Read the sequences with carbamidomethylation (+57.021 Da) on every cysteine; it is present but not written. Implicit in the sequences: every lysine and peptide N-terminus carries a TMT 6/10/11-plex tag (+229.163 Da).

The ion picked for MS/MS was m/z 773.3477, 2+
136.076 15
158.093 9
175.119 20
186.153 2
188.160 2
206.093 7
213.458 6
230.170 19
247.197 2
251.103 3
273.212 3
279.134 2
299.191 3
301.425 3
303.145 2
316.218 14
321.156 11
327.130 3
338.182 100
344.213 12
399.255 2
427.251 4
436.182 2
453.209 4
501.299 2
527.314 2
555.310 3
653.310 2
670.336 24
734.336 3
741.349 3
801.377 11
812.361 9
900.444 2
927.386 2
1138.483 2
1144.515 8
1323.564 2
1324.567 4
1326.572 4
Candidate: NM[+15.9949]QDMVEDYR (confidence 0.99)
Mods: oxidation on M2
Elemental formula: C60[13C]4H101N16[15N]O23S2
Error: +0.4 ppm
Explained intensity: 83%
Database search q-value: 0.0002
From protein: Keratin, type II cytoskeletal 1 (KRT1, P04264)
Location: 258-267
Species: Homo sapiens
Residues the ladder does not order: M2-Q3, M5-E7
Fragment matches: 338.182: y2 | 670.336: b4-CH4SO | 175.119: y1 | 230.170: intact tag | 136.076: imm Y | 316.218: a1 | 344.213: b1 | 801.377: b5-CH4SO | 321.156: y2-NH3 | 812.361: y6 | 158.093: y1-NH3 | 1144.515: b8-CH4SO | 453.209: y3 | 427.251: b2-CH4SO | 555.310: b3-CH4SO | 741.349: p-CH4SO++ | 734.336: b4 | 900.444: b6-CH4SO | 436.182: y3-NH3 | 927.386: y7 | 1138.483: y9-CH4SO

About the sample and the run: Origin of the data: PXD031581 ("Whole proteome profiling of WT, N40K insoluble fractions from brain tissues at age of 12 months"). The sample analysed here came from Mus musculus. Sample details: run type: fraction series; material: hippocampus; time: 12 months of age; extract: RIPA-insoluble fraction (8 M urea, 2% SDS); tmt mix: wild type and N40K transgenic; fraction: 28. Protease for the digest: trypsin. For these measurements the instrument was Q Exactive HF and fragmentation was done by HCD.